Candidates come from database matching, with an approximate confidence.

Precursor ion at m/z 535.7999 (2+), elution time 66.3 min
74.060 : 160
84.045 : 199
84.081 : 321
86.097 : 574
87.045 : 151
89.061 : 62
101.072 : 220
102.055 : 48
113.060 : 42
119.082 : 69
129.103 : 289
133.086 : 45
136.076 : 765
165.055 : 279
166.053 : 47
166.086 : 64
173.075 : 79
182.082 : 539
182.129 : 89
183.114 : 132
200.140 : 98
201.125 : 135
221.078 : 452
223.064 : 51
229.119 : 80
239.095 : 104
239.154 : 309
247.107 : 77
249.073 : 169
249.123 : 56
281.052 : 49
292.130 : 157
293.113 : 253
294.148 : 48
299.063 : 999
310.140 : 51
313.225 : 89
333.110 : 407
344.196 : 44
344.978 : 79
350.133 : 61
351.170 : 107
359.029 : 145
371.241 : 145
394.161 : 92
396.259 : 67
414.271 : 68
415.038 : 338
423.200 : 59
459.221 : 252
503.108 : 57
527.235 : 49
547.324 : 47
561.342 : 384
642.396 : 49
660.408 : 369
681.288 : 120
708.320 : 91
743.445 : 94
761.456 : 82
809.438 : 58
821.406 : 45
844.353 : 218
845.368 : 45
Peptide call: KAITFVTQY (confidence 0.99)
Mass error: +4.2 ppm
Explained intensity: 44%
Cleavages seen: 7 of 8
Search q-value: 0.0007
Protein: Probable ATP-dependent RNA helicase DDX47 (DDX47, Q9H0S4)
Protein positions: 362-370
Organism: Homo sapiens
Observed mass: 1069.585 Da
What each peak is: 74.060: Imm-T; 84.045: Imm-Q-NH3; 84.081: Imm-K-NH3; 86.097: Imm-L/I; 101.072: Imm-Q; 136.076: Imm-Y; 182.082: y1; 182.129: b2-H2O; 183.114: b2-NH3; 200.140: b2; 292.130: y2-H2O; 293.113: y2-NH3; 310.140: y2; 313.225: b3; 394.161: y3-NH3; 396.259: b4-H2O; 414.271: b4; 561.342: b5; 642.396: b6-H2O; 660.408: b6; 743.445: b7-H2O; 761.456: b7

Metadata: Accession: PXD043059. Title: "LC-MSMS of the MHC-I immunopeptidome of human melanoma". The origin of the sample is Homo sapiens. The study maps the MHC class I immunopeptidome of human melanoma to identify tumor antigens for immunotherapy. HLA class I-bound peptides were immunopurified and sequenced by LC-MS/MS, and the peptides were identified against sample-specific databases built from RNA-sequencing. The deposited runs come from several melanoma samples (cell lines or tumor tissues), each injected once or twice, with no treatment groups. Undigested sample; no protease applied. Data acquired on orbitrap.